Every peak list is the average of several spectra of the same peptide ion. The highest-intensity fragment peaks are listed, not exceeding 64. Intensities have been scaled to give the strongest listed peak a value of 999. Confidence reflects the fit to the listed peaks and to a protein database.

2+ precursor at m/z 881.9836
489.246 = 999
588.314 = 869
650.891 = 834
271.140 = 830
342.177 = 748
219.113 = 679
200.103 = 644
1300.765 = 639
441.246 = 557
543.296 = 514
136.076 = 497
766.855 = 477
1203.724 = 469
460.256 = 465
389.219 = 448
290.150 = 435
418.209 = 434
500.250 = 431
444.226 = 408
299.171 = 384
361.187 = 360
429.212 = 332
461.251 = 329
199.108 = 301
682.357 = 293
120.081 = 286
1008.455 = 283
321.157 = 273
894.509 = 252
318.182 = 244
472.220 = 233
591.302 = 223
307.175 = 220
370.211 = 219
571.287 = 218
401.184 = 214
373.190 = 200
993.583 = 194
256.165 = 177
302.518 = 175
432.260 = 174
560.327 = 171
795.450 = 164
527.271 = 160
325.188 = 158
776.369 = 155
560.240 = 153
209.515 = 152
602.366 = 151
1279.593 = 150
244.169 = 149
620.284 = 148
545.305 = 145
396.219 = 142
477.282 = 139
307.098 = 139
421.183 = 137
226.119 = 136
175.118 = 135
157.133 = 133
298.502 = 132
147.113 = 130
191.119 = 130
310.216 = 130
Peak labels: 147.113 [y1], 545.305 [y5], 682.357 [y6], 795.450 [y7], 894.509 [y8], 993.583 [y9], 1203.724 [y11], 602.366 [y11++], 1300.765 [y12], 650.891 [y12++], 560.240 [b6], 136.076 [Imm-Y]
Likeliest peptide: AGGYNPPIVVIHGNQVK - 99%
Modified residues: none | Molecular formula: C80H127N23O22 | Share of listed intensity explained: 19% | Bonds covered: 8 of 16 | From protein: GTPase Der (der, P0A6P5) | Taxon: Escherichia coli

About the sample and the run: The sample was obtained from Escherichia coli. Peptides were fragmented with HCD.